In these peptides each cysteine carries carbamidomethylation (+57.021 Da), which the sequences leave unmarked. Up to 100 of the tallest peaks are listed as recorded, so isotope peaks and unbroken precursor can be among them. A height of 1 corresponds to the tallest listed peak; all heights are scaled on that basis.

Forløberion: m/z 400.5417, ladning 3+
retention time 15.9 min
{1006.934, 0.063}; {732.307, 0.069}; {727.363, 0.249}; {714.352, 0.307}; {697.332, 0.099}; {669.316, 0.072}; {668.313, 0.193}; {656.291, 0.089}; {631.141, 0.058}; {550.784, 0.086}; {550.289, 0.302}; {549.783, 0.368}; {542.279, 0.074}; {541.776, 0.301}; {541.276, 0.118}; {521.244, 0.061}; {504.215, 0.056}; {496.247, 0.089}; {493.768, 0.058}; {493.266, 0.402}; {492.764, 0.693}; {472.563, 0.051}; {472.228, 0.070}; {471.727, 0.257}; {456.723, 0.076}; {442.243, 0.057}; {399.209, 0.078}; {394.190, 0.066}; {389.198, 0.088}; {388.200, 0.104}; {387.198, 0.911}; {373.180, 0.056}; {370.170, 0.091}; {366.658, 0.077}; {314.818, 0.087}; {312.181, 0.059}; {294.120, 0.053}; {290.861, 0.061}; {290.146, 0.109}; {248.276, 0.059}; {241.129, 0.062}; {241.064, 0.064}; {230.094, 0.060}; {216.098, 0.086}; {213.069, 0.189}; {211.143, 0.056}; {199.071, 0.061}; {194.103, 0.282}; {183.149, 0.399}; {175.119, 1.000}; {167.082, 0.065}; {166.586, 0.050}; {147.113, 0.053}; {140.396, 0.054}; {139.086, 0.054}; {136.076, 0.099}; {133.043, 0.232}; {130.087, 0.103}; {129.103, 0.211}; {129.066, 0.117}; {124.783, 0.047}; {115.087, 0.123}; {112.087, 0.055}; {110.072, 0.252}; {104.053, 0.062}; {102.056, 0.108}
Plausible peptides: {"TNTRPSGVPDR": "confident, 99%"}
Modified residues: none; Monoisotopic mass: 1198.6054 Da; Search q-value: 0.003
Assigned peaks: 112.09 Imm-R-NH3, 175.12 y1, 194.10 y3^2, 199.07 b2-NH3, 216.10 b2, 290.15 y2, 370.17 y3-NH3, 387.20 y3, 388.20 y3 iso1, 442.24 y8^2, 492.76 y9^2, 493.27 y9^2 iso1, 493.77 y9^2 iso2, 541.28 y10-NH3^2, 549.78 y10^2, 550.29 y10^2 iso1, 697.33 b7-NH3, 714.35 b7, 727.36 y7

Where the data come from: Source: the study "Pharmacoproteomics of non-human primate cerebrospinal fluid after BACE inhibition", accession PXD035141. This one is from Macaca mulatta. Sample details: material: cerebrospinal fluid. Protein digestion was performed with trypsin. Note that the data were acquired on Q Exactive with HCD fragmentation.